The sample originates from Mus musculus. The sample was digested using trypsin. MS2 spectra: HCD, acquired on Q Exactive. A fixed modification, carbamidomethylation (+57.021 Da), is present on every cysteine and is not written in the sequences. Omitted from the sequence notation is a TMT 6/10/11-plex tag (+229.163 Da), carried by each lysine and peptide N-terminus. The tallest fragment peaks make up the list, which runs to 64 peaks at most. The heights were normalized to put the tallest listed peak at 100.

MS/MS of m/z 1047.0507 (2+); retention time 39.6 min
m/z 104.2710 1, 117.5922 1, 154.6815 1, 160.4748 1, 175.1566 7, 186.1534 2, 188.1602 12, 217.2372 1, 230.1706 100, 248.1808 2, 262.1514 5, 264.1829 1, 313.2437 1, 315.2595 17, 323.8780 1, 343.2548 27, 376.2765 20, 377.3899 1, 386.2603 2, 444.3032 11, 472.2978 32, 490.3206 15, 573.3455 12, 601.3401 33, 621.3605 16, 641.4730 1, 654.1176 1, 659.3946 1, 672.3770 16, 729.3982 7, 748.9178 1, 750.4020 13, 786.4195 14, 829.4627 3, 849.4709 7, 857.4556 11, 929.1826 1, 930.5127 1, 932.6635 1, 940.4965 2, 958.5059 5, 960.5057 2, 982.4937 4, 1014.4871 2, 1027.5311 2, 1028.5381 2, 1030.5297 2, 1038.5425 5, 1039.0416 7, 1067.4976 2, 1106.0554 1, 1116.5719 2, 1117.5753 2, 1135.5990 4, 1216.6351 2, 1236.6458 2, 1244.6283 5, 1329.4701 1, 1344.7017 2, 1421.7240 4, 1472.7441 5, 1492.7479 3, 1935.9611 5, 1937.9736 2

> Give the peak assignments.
{"376.2765": "y1 +K", "490.3206": "y2 +N", "621.3605": "y3 +M", "750.4020": "y4 +E", "849.4709": "y5 +V", "1135.5990": "y8 +SAQ", "1236.6458": "y9 +T", "1421.7240": "y12 +GGA", "343.2548": "b1 +L", "472.2978": "b2 +E", "601.3401": "b3 +E", "672.3770": "b4 +A", "729.3982": "b5 +G", "786.4195": "b6 +G", "857.4556": "b7 +A", "958.5059": "b8 +T", "1116.5719": "b10 +SA", "1244.6283": "b11 +Q", "1472.7441": "b13 +VE", "960.5057": "y6-NH3", "940.4965": "b8-H2O", "1027.5311": "b9-H2O", "315.2595": "a1", "444.3032": "a2", "573.3455": "a3", "829.4627": "a7", "930.5127": "a8", "1216.6351": "a11", "1038.5425": "precursor-NH3++", "230.1706": "intact tag", "1028.5381": "b9-H2O iso1", "1039.0416": "precursor-NH3++ iso1", "1117.5753": "b10 iso1"}

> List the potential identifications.
LEEAGGATSAQVEMNK 99%

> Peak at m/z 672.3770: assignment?
The m/z 672.3770 peak is b4, meaning the first 4 residues (LEEA), charge 1+.

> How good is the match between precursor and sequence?
We calculate m/z 1047.0511, so the error is -0.4 ppm.

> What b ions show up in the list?
b1, b2, b3, b4, b5, b6, b7, b8, b10, b11 and b13.

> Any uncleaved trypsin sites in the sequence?
No missed cleavages.